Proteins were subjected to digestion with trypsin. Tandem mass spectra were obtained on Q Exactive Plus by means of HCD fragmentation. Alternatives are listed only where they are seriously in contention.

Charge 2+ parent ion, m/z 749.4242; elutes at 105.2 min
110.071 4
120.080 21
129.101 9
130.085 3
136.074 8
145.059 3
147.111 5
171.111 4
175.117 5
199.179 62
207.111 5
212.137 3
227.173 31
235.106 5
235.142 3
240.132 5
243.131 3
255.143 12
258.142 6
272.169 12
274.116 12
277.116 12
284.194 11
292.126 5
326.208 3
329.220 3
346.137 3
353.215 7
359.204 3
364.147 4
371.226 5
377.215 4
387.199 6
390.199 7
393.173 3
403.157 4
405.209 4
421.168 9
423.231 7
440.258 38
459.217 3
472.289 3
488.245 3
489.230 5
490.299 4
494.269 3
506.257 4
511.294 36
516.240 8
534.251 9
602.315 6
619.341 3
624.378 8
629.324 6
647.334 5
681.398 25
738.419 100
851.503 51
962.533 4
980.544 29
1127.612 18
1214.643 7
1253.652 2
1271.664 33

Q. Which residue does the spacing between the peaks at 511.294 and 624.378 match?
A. They sit 113.084 apart, and that matches leucine or isoleucine (L/I) (residue mass 113.084).

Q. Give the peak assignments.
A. 175.117 [y1+ +R], 272.169 [y2+ +P], 440.258 [y4+ +PA], 511.294 [y5+ +A], 624.378 [y6+ +I], 681.398 [y7+ +G], 738.419 [y8+ +G], 851.503 [y9+ +L], 980.544 [y10+ +E], 1127.612 [y11+ +F], 1214.643 [y12+ +S], 1271.664 [y13+ +G], 227.173 [b2+ +LL], 284.194 [b3+ +G], 371.226 [b4+ +S], 647.334 [b6+ +FE], 255.143 [y2-NH3+], 423.231 [y4-NH3+], 494.269 [y5-NH3+], 962.533 [y10-H2O+], 1253.652 [y13-H2O+], 353.215 [b4-H2O+], 629.324 [b6-H2O+], 199.179 [a2+], 619.341 [a6+], 145.059 [int. GS], 171.111 [int. LG], 207.111 [int. SF-CO], 235.106 [int. SF], 240.132 [int. APA], 243.131 [int. EL], 258.142 [int. LGS], 274.116 [int. GSF-H2O], 277.116 [int. FE], 292.126 [int. GSF], 346.137 [int. SFE-H2O], 364.147 [int. SFE], 390.199 [int. FEL], 405.209 [int. LGSF], 421.168 [int. GSFE], 120.080 [imm. F]

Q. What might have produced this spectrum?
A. LLGSFELGGIAPAPR
Assignment confidence: 0.99
Other candidates: n/a

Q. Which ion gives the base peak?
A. The ion at m/z 738.419 is y8+, corresponding to the last 8 residues (GGIAPAPR), charge 1+.